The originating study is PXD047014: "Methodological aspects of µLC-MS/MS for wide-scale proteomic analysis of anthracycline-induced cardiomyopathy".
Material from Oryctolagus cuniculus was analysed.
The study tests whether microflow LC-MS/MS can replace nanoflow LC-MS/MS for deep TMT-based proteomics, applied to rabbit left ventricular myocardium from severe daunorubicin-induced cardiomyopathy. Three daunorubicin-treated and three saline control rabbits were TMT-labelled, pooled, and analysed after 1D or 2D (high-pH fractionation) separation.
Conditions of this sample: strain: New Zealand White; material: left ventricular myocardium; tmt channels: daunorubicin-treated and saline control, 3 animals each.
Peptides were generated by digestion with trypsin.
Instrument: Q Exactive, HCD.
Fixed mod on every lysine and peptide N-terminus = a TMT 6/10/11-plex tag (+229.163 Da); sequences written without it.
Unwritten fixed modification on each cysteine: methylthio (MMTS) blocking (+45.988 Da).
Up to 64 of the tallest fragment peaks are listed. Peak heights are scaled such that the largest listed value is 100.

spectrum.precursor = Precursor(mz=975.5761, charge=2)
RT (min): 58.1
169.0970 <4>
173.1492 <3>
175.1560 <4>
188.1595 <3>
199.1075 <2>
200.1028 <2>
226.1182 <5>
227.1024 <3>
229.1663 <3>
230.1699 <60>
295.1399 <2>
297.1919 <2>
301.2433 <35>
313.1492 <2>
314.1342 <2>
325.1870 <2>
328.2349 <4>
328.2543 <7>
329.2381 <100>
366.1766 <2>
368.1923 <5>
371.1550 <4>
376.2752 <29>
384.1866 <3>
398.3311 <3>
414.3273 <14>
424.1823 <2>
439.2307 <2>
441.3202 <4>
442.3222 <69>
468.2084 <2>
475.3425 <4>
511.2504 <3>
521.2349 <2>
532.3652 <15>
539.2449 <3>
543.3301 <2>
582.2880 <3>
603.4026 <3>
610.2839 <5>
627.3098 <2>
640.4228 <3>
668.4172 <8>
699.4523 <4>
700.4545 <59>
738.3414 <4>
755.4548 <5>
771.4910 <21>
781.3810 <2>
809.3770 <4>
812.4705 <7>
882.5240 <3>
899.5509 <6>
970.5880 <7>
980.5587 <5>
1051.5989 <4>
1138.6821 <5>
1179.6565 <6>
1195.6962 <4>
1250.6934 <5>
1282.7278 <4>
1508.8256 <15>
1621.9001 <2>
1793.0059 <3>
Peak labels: 376.2752 y1, 475.3425 y2, 532.3652 y3, 603.4026 y4, 700.4545 y5, 771.4910 y6, 899.5509 y7, 970.5880 y8, 1138.6821 y10, 1195.6962 y11, 1282.7278 y12, 1508.8256 y14, 1621.9001 y15, 329.2381 b1, 442.3222 b2, 668.4172 b4, 755.4548 b5, 812.4705 b6, 980.5587 b8, 1051.5989 b9, 1179.6565 b10, 1250.6934 b11, 882.5240 y7-NH3, 301.2433 a1, 414.3273 a2, 640.4228 a4, 169.0970 int. PA, 199.1075 int. PE-CO, 200.1028 int. AQ, 226.1182 int. GPA, 227.1024 int. PE, 313.1492 int. SGPA, 314.1342 int. PES, 325.1870 int. PAGV, 368.1923 int. PAAQ, 371.1550 int. PESG, 439.2307 int. PAAQA, 468.2084 int. PESGP, 539.2449 int. PESGPA, 230.1699 whole tag
Likeliest peptide: VIPESGPAAQAPAGVK (prob. 0.99)
Elemental formula: C82[13C]8H150N20[15N]2O25 | Precursor error: +1.3 ppm | Share of listed intensity explained: 88% | Bonds covered: 13 of 15 | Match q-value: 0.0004 | Precursor neutral mass: 1949.138 Da